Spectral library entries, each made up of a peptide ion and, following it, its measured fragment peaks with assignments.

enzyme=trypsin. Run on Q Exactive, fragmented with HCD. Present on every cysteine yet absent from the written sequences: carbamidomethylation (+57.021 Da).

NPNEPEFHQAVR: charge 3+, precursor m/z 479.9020
```
102.055 164 = imm. E
110.072 649 = imm. H
120.081 182 = imm. F
125.071 60
129.102 89
136.076 254
147.113 64
158.092 50 = y1-NH3
167.081 85
168.066 73
175.119 328 = y1
184.108 143 = a2
194.092 67 = b2-H2O
195.076 367 = b2-NH3
196.061 59
199.071 62
199.108 160 = internal-EP-CO
212.103 302 = b2
216.098 125 = internal-NE-CO
222.087 149
226.082 74 = internal-NE-H2O
227.103 292 = internal-EP
244.093 99 = internal-NE
250.082 206
267.109 81
274.187 97 = y2
285.135 93 = internal-FH
288.156 48
291.109 70
292.093 188
299.139 65
305.675 403 = y5 2+
309.119 74 = b3-NH3
328.507 271
338.135 56
341.146 118 = internal-PNE
345.224 336 = y3
351.130 71
374.171 54 = internal-PEF
379.125 78
379.209 397 = y6 2+
413.197 49
421.136 55
434.725 142 = y7-H2O 2+
436.212 82
441.887 202 = y11 3+
443.730 110 = y7 2+
454.546 50
455.273 55 = y4-H2O
456.254 62 = y4-NH3
462.546 69
462.879 110
468.550 260
473.283 605 = y4
474.246 62
492.257 999 = y8 2+
547.773 433 = y9-H2O 2+
595.789 99
605.287 55 = y10-NH3 2+
610.342 326 = y5
613.800 80 = y10 2+
757.410 229 = y6
886.453 103 = y7
983.506 250 = y8
```
Match confidence: 0.99

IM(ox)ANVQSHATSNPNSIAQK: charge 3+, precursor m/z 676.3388
```
147.113 95 = y1
157.134 76 = internal-IA-CO
169.133 90
180.102 999
185.129 48 = internal-IA
186.087 66 = internal-AN
191.085 46 = internal-M(ox)A-CO
197.129 132 = b2-CH4SO
200.103 37 = internal-AQ
209.104 35 = internal-HA
212.103 61 = internal-NP
219.080 74 = internal-M(ox)A
235.119 41
240.134 59
244.100 98
253.129 65
257.160 89 = y2-H2O
258.145 126 = y2-NH3
261.127 324 = b2
275.171 102 = y2
281.124 53 = internal-SNP-H2O
285.156 57 = internal-ANV
299.135 50 = internal-SNP
332.164 66 = b3
333.122 33 = internal-M(ox)AN
346.208 246 = y3
379.214 71 = y7 2+
417.218 44
432.191 37 = internal-M(ox)ANV
459.292 47 = y4
546.325 47 = y5
617.645 43
637.306 57
649.331 44
655.004 96 = p-CH4SO 3+
708.344 61
733.359 41 = y14-NH3 2+
735.413 35
741.866 36 = y14 2+
742.372 46 = y14 2+ 13C
757.421 264 = y7
791.415 33
791.907 52
809.389 36
840.411 38
848.425 85 = y16 2+
871.463 55 = y8
874.939 35 = y17-H2O 2+
875.434 73 = y17-NH3 2+
883.943 351 = y17 2+
925.462 79 = y18-CH4SO 2+
957.461 103 = y18 2+
957.962 154 = y18 2+ 13C
958.480 109
959.500 59
993.456 34
1010.466 80
1059.543 173 = y10
1130.581 128 = y11
1267.640 57 = y12
1270.585 42 = b12
1354.675 71 = y13
1421.688 31
1493.715 31
```
Match confidence: 0.99

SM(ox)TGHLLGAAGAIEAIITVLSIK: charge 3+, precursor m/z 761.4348
```
157.371 46
169.345 50
172.236 47
173.128 64 = internal-TV-CO
188.668 50
201.123 72 = internal-TV
202.692 55
208.576 59
228.521 57
243.134 148 = internal-IE
260.196 59 = y2
314.171 312 = internal-AIE
347.228 514 = y3
347.278 63
354.678 66
364.885 73
369.437 70
380.739 67
442.717 104 = b9 2+
460.314 286 = y4
478.237 81 = b10 2+
478.742 93 = b10 2+ 13C
492.748 100
497.743 106 = b11-H2O 2+
506.749 407 = b11 2+
528.271 108
542.265 384 = b12 2+
559.380 107 = y5
643.290 101 = b6
660.428 582 = y6
663.329 110 = b14 2+
664.330 112
672.004 86
679.449 87
684.346 94
773.513 572 = y7
884.433 292 = b9
886.597 633 = y8
955.462 122 = b10
957.636 341 = y9
958.637 342 = y9 13C
973.551 113
1012.491 289 = b11
1019.516 107
1061.033 97
1083.524 999 = b12
1086.676 520 = y10
1396.702 92 = b15
1476.911 101
```
Match confidence: 0.99

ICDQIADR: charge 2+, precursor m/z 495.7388
```
69.071 42
70.066 45
72.081 85
74.061 32
79.706 12
84.045 24 = imm. Q-NH3
84.081 86
86.097 999 = imm. L/I
87.056 17
88.040 12 = imm. D
101.071 38 = imm. Q
102.055 21
110.072 49
112.087 14 = imm. R-NH3
115.087 15
120.081 19
129.102 87
130.086 30
131.118 183
133.043 50 = imm. C(cam)
136.076 19
143.081 18
143.118 15
147.113 47
157.134 51
158.092 18 = y1-NH3
171.076 13
173.129 15
175.119 172 = y1
183.113 17
185.165 23
186.124 23
187.144 14
201.123 20
204.135 16
207.080 35
230.060 13
232.140 20
235.075 69
244.093 34 = internal-DQ
246.127 47 = a2
257.096 46
274.122 70 = b2
276.065 41 = internal-CD
290.146 21 = y2
349.117 26
361.183 93 = y3
389.149 15 = b3
402.246 37
404.123 36 = internal-CDQ
430.683 16 = y7-NH3 2+
439.197 30 = y7 2+
448.186 13
473.283 74
474.266 73 = y4
517.206 17 = b4
544.320 122
585.298 38 = y5-NH3
602.326 115 = y5
643.388 38
717.353 274 = y6
757.430 42
844.463 19
877.383 197 = y7
```
Match confidence: 0.99

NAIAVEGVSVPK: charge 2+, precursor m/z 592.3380
```
84.045 43 = imm. E-H2O
84.081 335 = imm. K-NH3
86.097 999 = imm. L/I
87.056 40 = a1
88.040 46
101.071 47
102.055 41 = imm. E
110.072 108
120.081 171
127.087 80
129.102 468 = y1-H2O
130.086 220 = y1-NH3
136.076 199
141.066 57
143.118 116 = internal-AV-CO
147.113 360 = y1
157.133 48 = internal-AI-CO
158.092 253 = a2
171.113 56 = internal-AV
175.119 129
180.102 92
185.129 57 = internal-AI
185.165 120
186.087 293 = b2
191.085 175
197.129 36 = internal-VP
201.123 36
213.160 35
219.080 52
226.119 49 = internal-GVS-H2O
226.155 42 = y2-H2O
235.108 88
240.134 61
244.129 42 = internal-GVS
244.165 163 = y2
246.156 35
246.181 122
251.103 51
260.197 52
263.103 45
282.145 37 = b3-NH3
285.010 50
299.171 177 = b3
355.070 102
399.693 62
482.251 39
525.267 48
535.306 36
554.305 39
586.357 35 = y6
598.330 130
713.288 77
715.397 39 = y7
751.419 44
814.468 46 = y8
826.372 140
885.503 114 = y9
911.461 89
939.457 243
962.495 44
963.497 114
973.557 54
1010.530 53
1038.526 73
```
Match confidence: 0.99

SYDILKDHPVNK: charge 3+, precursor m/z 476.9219
```
110.072 519 = imm. H
120.081 32
129.102 356 = y1-H2O
130.086 66 = y1-NH3
131.082 17 = y2 2+
136.076 281 = imm. Y
143.118 35
147.113 91 = y1
159.076 21
160.076 21
169.134 32 = internal-PV-CO
171.149 19
173.129 55
175.119 78
178.086 82
180.077 18
186.124 33
197.103 22
197.128 29 = internal-PV
198.087 25
199.181 34
201.123 266 = internal-DI-CO
209.092 18
223.108 999 = a2
225.098 96 = internal-DH-CO
226.118 54
229.118 105 = internal-DI
229.142 44 = y4 2+
242.186 24 = internal-LK
244.129 46 = y2-NH3
251.103 96 = b2
253.093 19 = internal-DH
261.156 162 = y2
279.097 46 = internal-YD
301.187 20
311.171 29 = internal-PVN
360.224 29 = y3
366.129 88 = b3
381.188 20 = internal-KDH
419.233 40 = y7 2+
440.248 23 = y4-NH3
445.758 32
447.908 21 = y11 3+
451.266 18
457.277 140 = y4
467.233 53
532.316 43 = y9 2+
580.823 23 = y10-H2O 2+
581.319 24 = y10-NH3 2+
585.327 22
589.830 116 = y10 2+
594.337 49 = y5
624.311 65
694.387 28
709.362 67 = y6
722.382 39
727.375 60
794.415 27
814.409 130
824.394 33
837.457 53 = y7
918.503 20
933.514 17 = y8-NH3
950.542 42 = y8
```
Match confidence: 0.99